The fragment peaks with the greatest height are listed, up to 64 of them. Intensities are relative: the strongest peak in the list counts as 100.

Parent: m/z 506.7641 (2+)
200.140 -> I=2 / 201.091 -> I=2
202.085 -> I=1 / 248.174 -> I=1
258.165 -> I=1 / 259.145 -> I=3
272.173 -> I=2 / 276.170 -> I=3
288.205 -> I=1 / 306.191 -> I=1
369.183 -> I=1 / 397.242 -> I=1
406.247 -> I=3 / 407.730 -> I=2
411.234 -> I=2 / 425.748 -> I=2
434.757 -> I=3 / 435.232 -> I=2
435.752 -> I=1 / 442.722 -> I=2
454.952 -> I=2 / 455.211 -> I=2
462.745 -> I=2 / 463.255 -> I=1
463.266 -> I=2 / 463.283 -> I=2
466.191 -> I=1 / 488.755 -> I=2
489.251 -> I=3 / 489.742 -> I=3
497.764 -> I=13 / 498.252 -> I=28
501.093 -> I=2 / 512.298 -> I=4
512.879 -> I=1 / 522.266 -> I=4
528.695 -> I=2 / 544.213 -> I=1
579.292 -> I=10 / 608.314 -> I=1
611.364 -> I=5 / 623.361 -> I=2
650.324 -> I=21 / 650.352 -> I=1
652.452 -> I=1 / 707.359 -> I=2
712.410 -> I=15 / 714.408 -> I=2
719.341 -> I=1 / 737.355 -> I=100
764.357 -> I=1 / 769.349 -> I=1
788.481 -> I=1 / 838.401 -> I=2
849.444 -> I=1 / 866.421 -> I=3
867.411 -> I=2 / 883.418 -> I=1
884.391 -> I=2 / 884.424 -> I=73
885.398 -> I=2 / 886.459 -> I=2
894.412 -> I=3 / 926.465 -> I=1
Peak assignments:
- y2 +PR, 272.173
- y3 +Y, 435.232
- y4 +S, 522.266
- y5 +G, 579.292
- y6 +A, 650.324
- y7 +S, 737.355
- y7++, 369.183
- y8 +F, 884.424
- y8++, 442.722
- b2 +KF, 276.170
- b8, 838.401
- y7-H2O, 719.341
- y8-H2O, 866.421
- y8-NH3, 867.411
- b2-H2O, 258.165
- b2-NH3, 259.145
- a2, 248.174
- prec-H2O++, 497.764
- prec-NH3++, 498.252
Hits:
1. KFSAGSYPR [high]
Elemental formula: C46H69N13O13
Precursor error: -0.1 ppm
Backbone bonds with an ion: 8 of 8
Species: Bos taurus
Precursor neutral mass: 1011.514 Da
Residues whose order the peaks leave open: none

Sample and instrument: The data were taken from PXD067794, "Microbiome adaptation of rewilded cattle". The biological material was derived from Bos taurus. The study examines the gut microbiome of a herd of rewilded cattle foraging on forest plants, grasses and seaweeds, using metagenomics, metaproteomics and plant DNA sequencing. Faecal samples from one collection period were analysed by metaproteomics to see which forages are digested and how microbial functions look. Experimental condition: material: feces; setting: rewilded free-ranging herd, forest and coastal foraging; extract: microbial cell protein, in-gel tryptic digest. Cleavage enzyme: trypsin. The instrument used was timsTOF Pro.